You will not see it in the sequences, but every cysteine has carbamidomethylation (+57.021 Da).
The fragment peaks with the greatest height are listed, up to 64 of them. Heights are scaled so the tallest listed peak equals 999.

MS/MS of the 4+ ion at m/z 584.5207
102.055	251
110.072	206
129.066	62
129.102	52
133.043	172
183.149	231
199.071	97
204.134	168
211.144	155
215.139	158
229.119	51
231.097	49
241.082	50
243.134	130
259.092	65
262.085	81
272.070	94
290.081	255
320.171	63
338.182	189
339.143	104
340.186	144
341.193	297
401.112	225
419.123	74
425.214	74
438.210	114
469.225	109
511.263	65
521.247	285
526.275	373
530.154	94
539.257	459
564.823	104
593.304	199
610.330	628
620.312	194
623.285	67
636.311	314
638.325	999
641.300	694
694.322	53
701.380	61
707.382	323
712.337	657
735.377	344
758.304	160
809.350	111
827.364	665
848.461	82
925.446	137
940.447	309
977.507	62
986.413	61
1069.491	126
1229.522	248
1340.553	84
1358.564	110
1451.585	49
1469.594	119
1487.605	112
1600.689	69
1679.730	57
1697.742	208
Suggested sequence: SIHSNVPLEECELDAN[Deamidated]GQHGK
Conf.: 99%
Close rivals: -
Chemical formula: C96H151N29O37S
Calculated monoisotopic mass: 2334.0546 Da
Mass error: -0.4 ppm
Backbone bonds with an ion: 16 of 20
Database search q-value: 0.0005
Species: Xenopus laevis
Stretches of unproven order: S1-H3, G17-Q18, G20-K21
Ion assignments: 204.134 [y2] | 341.193 [y3] | 526.275 [y5] | 641.300 [y6] | 712.337 [y7] | 827.364 [y8] | 940.447 [y9] | 1069.491 [y10] | 1229.522 [y11] | 1358.564 [y12] | 1487.605 [y13] | 1600.689 [y14] | 1697.742 [y15] | 338.182 [b3] | 425.214 [b4] | 539.257 [b5] | 638.325 [b6] | 735.377 [b7] | 848.461 [b8] | 977.507 [b9] | 129.102 [y1-H2O] | 809.350 [y8-H2O] | 1340.553 [y12-H2O] | 1469.594 [y13-H2O] | 1679.730 [y15-H2O] | 320.171 [b3-H2O] | 521.247 [b5-H2O] | 620.312 [b6-H2O] | 511.263 [a5] | 610.330 [a6] | 707.382 [a7] | 183.149 [int. PL-CO] | 211.144 [int. PL] | 215.139 [int. LE-CO] | 229.119 [int. LD] | 231.097 [int. EE-CO] | 241.082 [int. EE-H2O] | 243.134 [int. LE] | 259.092 [int. EE] | 262.085 [int. EC-CO] | 272.070 [int. EC-H2O] | 290.081 [int. EC] | 339.143 [int. HSN] | 340.186 [int. PLE] | 401.112 [int. EEC-H2O] | 419.123 [int. EEC] | 438.210 [int. HSNV] | 469.225 [int. PLEE] | 758.304 [int. PLEECE] | 102.055 [Imm-E] | 110.072 [Imm-H] | 133.043 [Imm-C(cam)]

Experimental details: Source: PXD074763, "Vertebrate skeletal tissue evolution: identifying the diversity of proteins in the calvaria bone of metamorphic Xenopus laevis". Species of origin: Xenopus laevis. The sample: material: calvaria bone (frontoparietal); time: stage NF60 (metamorphic tadpole). Protease used: trypsin. For these measurements the instrument was Q Exactive HF-X. Charge deconvolution was applied to those fragments whose charge was readable.